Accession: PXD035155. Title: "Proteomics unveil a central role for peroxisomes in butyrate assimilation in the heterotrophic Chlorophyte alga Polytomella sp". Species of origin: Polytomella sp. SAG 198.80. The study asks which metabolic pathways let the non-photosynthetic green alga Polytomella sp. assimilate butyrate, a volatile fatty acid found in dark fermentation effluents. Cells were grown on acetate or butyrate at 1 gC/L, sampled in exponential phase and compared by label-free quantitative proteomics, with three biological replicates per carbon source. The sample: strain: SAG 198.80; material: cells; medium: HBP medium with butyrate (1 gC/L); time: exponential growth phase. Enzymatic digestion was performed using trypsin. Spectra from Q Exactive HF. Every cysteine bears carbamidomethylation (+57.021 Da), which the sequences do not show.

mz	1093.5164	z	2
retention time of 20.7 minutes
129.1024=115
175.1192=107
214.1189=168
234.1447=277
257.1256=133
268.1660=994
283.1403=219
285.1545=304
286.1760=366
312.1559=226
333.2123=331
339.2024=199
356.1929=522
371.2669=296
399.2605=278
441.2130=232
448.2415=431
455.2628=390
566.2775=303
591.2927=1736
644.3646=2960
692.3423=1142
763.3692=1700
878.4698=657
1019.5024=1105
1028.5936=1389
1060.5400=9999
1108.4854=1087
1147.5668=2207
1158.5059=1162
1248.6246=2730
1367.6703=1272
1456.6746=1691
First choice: ATLIADM(+15.99)SSNFCSKPVDVSK (prob. 90%)
Modifications: oxidation on M7 | Molecular formula: C92H152N24O33S2 | Theoretical neutral mass: 2185.0395 Da | Precursor error: -9.7 ppm | Explained intensity: 24% | Bonds covered: 8 of 19 | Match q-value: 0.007 | From protein: Phosphoserine aminotransferase (PPAR00522_LOCUS22059, A0A7S0VRF6) | Residues: 197-216
Fragment annotation: 129.10 is y1-H2O | 234.14 is y2 | 268.17 is b3-H2O | 286.18 is b3 | 312.16 is int PVD | 333.21 is y3 | 371.27 is a4 | 399.26 is b4 | 448.24 is y4 | 644.36 is y6 | 1019.50 is y9 | 1367.67 is y12